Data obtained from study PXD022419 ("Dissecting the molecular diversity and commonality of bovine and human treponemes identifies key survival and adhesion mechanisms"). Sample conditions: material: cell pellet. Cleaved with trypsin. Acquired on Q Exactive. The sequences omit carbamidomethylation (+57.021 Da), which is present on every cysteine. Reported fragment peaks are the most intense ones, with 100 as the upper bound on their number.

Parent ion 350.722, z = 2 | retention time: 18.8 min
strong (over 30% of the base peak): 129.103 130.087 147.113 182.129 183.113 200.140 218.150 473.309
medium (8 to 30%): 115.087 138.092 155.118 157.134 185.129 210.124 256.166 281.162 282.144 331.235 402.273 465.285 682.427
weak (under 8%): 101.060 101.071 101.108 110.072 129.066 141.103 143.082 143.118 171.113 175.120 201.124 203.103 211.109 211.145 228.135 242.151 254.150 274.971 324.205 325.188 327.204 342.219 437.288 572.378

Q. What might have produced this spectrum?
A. QVAAIAK
ID confidence: near certain, 99%

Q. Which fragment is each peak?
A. 147.113 (y1), 218.150 (y2), 331.235 (y3), 402.273 (y4), 473.309 (y5), 572.378 (y6), 228.135 (b2), 129.103 (y1-H2O), 130.087 (y1-NH3), 201.124 (y2-NH3), 210.124 (b2-H2O), 211.109 (b2-NH3), 281.162 (b3-H2O), 282.144 (b3-NH3), 465.285 (b5-H2O), 101.071 (a1), 200.140 (a2), 115.087 (internal AA-CO), 143.082 (internal AA), 143.118 (internal VA-CO), 157.134 (internal AI-CO), 171.113 (internal VA), 185.129 (internal AI), 242.151 (internal VAA), 256.166 (internal AAI), 327.204 (internal AAIA), 101.108 (imm K)

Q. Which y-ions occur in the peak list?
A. y1, y2, y3, y4, y5 and y6.

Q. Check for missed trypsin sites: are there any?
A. No.

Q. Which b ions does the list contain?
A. b2.